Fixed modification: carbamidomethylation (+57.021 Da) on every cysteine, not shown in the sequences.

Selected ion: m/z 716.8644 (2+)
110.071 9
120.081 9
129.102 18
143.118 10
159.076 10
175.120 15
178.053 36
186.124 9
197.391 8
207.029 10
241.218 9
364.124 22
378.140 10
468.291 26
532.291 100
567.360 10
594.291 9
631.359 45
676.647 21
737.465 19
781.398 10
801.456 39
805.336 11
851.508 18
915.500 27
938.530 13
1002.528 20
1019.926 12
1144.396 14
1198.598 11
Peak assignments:
- y1, 175.120
- y4, 532.291
- y5, 631.359
- y7, 801.456
- y8, 915.500
- y9, 1002.528
- b2, 159.076
- y4-CH4SO, 468.291
- y5-CH4SO, 567.360
- y7-CH4SO, 737.465
- y8-CH4SO, 851.508
Interpretation: GTNGTSNGIVPM[+15.9949]LR
Match probability: 0.98
Modified residues: oxidation on M12 | Chemical formula: C58H101N19O21S | Monoisotopic mass: 1431.7140 Da | Precursor error: +0.2 ppm | Explained intensity: 57% | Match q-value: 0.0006 | Order not shown by the fragments: G1-T2, N3-T5, G8-I9, P11-L13

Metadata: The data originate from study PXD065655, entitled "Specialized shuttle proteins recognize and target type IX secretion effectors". Species sampled: Flavobacterium johnsoniae. Digestion: trypsin. What were the spectra measured on? Q Exactive Plus. Fragments with a clear isotope pattern were recalculated as singly charged ions.